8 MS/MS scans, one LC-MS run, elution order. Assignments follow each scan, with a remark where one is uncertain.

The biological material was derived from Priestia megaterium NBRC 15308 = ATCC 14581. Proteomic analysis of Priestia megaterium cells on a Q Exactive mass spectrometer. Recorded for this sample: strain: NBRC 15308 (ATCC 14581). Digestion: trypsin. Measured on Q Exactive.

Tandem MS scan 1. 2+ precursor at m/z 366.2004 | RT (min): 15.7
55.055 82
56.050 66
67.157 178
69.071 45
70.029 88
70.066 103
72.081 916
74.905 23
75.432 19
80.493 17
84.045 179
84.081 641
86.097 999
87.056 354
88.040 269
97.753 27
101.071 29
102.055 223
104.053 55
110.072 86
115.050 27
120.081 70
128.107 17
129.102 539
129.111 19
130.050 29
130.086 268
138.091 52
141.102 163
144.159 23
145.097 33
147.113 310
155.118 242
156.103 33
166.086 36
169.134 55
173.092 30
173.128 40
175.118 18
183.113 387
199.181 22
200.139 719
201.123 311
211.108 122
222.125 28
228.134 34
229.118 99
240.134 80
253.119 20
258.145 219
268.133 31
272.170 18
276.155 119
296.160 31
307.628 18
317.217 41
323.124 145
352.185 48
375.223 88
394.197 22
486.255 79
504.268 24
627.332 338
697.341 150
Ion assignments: y_1 +K 147.113, y_2 +E 276.155, y_4 +ID 504.268, b_2 +GG 115.050, b_3 +I 228.134, y_1-H2O 129.102, y_1-NH3 130.086, y_2-H2O 258.145, y_4-H2O 486.255, a_2 87.056, a_3 200.139, immonium E-H2O 84.045, immonium K-NH3 84.081, immonium L/I 86.097, immonium D 88.040, immonium E 102.055
Candidates, best first:
#1 GGIIDEK | 0.80

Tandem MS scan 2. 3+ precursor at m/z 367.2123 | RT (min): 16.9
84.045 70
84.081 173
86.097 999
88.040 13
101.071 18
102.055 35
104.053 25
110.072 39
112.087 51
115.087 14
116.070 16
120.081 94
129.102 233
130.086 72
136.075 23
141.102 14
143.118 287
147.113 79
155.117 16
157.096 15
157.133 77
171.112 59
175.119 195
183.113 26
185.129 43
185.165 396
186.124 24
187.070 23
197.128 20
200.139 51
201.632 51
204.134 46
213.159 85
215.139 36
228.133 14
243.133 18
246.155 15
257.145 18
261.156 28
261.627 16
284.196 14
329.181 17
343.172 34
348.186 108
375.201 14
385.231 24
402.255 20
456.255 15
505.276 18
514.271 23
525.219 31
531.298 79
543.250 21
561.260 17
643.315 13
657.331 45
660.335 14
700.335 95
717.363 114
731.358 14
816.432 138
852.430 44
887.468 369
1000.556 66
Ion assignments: y_1 +R 175.119, y_3 +AR 402.255, y_3++ 201.632, y_4 +E 531.298, y_5 +E 660.335, y_6 +G 717.363, y_7 +V 816.432, y_8 +A 887.468, y_9 +L 1000.556, b_2 +VL 213.159, b_3 +A 284.196, y_3-NH3 385.231, y_4-NH3 514.271, y_4-H2O++ 257.145, y_5-NH3 643.315, y_6-NH3 700.335, a_2 185.165, internal-VG-CO 129.102, internal-AV-CO 143.118, internal-VG 157.096, internal-LA-CO 157.133, internal-AV 171.112, internal-LA 185.129, internal-GE 187.070, internal-AVG 228.133, immonium E-H2O 84.045, immonium L/I 86.097, immonium E 102.055, immonium R-NH3 112.087
Candidates, best first:
#1 VLAVGEEARR | 0.99
Cleavages seen: 8 of 9

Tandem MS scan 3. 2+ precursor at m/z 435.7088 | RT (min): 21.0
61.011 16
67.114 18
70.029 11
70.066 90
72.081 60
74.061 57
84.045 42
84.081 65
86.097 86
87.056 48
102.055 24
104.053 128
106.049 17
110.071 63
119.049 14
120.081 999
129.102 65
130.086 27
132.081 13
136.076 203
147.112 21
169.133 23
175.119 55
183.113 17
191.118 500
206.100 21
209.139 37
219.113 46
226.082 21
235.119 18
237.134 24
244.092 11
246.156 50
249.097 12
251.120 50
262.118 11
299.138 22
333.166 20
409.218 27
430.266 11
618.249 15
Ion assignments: y_1 +R 175.119, y_2 +A 246.156, y_3 +Y 409.218, b_2 +AF 219.113, a_2 191.118, internal-NE-H2O 226.082, internal-NE 244.092, internal-FN 262.118, immonium E-H2O 84.045, immonium N 87.056, immonium E 102.055, immonium F 120.081, immonium Y 136.076
Candidates, best first:
#1 AFNEYAR | 0.90
Cleavages seen: 4 of 6
Taxon: Priestia megaterium

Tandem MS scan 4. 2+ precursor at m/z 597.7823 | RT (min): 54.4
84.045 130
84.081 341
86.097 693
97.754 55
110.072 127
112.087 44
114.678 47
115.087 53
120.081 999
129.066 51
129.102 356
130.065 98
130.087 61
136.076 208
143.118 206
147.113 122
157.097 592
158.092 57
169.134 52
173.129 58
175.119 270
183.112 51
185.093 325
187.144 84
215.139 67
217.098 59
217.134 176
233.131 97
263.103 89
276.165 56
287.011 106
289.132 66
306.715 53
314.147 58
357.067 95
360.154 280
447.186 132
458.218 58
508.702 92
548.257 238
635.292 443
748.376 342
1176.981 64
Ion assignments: y_1 +R 175.119, y_5 548.257, y_6 +S 635.292, y_7 +L 748.376, b_2 +SP 185.093, b_4 +FD 447.186, y_1-NH3 158.092, y_2-NH3 289.132, b_3-H2O 314.147, a_2 157.097, internal-FD 263.103, internal-PFD 360.154, immonium Q-NH3 84.045, immonium L/I 86.097, immonium R-NH3 112.087, immonium F 120.081
Candidates, best first:
#1 SPFDLSGGQMR | 0.99
Cleavages seen: 5 of 10
Taxon: Priestia megaterium

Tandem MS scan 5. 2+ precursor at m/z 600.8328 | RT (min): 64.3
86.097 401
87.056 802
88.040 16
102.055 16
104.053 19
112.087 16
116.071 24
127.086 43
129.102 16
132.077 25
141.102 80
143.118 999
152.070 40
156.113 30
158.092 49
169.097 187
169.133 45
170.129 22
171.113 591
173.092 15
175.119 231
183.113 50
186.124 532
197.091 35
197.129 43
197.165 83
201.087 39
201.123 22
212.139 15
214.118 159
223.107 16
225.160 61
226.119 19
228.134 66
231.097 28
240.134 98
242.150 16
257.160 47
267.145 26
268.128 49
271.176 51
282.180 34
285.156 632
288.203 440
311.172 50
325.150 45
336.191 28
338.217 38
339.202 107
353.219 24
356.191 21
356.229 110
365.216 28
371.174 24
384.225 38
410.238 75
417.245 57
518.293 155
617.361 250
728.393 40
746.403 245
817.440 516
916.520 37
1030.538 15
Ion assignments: y_1 +R 175.119, y_2 +L 288.203, y_3 +E 417.245, y_4 +T 518.293, y_5 +V 617.361, y_6 +E 746.403, y_7 +A 817.440, b_2 +GL 171.113, b_3 +N 285.156, b_4 +V 384.225, y_1-NH3 158.092, y_2-NH3 271.176, y_6-H2O 728.393, b_3-H2O 267.145, b_3-NH3 268.128, a_2 143.118, a_3 257.160, a_4 356.229, internal-AE-CO 173.092, internal-VT-H2O 183.113, internal-NV-CO 186.124, internal-AE 201.087, internal-VT 201.123, internal-NV 214.118, internal-LN 228.134, internal-TE 231.097, immonium L/I 86.097, immonium N 87.056, immonium E 102.055, immonium R-NH3 112.087
Candidates, best first:
#1 GLNVAEVTELR | 0.99
Cleavages seen: 9 of 10
Taxon: Priestia megaterium

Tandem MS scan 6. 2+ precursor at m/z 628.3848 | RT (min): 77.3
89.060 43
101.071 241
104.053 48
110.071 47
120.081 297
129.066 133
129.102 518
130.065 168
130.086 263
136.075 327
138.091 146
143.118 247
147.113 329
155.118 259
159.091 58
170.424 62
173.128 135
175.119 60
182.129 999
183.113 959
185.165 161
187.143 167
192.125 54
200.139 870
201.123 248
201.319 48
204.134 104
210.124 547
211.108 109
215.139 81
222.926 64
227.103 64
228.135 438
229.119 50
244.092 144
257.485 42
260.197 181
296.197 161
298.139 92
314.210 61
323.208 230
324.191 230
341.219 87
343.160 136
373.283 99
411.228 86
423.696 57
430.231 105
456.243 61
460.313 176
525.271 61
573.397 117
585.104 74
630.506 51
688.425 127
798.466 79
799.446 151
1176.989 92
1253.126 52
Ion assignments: y_1 +K 147.113, y_2 +L 260.197, y_3 +L 373.283, y_4 +S 460.313, y_5 +I 573.397, y_6 +D 688.425, b_2 +QV 228.135, b_3 +I 341.219, y_1-H2O 129.102, y_1-NH3 130.086, y_7-H2O 798.466, b_2-H2O 210.124, b_2-NH3 211.108, b_3-H2O 323.208, b_3-NH3 324.191, a_1 101.071, a_2 200.139, internal-ISL-H2O 296.197, internal-ISL 314.210, internal-VQD 343.160, internal-IVQD 456.243
Candidates, best first:
#1 QVIVQDISLLK | 0.99
Cleavages seen: 8 of 10
Taxon: Priestia megaterium

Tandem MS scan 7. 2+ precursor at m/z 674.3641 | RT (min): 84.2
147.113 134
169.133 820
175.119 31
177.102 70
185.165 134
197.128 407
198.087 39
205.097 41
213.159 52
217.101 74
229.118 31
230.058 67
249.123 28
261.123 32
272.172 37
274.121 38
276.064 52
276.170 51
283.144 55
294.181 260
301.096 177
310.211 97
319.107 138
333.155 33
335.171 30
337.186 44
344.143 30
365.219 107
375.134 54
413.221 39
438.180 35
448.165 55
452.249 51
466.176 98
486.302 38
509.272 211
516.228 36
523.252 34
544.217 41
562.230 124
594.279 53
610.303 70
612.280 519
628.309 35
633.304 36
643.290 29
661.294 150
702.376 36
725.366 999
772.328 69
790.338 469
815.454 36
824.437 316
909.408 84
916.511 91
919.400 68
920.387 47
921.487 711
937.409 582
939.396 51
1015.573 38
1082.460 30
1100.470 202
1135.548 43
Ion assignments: y_1 +R 175.119, y_2 +P 272.172, y_4 +LT 486.302, y_6 +TD 702.376, y_7 +L 815.454, y_8 +T 916.511, y_9 +V 1015.573, b_2 +GF 205.097, b_3 +Q 333.155, a_2 177.102
Candidates, best first:
#1 GFQVTLTDLTPR | 0.90
Cleavages seen: 8 of 11
Taxon: Priestia megaterium

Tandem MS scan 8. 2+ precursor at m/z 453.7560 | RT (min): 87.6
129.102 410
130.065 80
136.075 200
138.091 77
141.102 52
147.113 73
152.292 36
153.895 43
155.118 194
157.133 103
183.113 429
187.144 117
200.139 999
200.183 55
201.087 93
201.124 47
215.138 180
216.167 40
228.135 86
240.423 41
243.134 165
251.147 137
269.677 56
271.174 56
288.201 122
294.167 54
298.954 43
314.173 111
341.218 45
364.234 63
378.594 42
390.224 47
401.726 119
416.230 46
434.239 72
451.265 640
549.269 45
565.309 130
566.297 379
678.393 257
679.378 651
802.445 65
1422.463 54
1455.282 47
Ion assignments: y_1 +K 147.113, y_5 566.297, y_6 +L 679.378, b_2 +NL 228.135, b_3 +L 341.218, y_1-H2O 129.102, y_5-NH3 549.269, a_2 200.139
Candidates, best first:
#1 NLLSNAFK | 0.80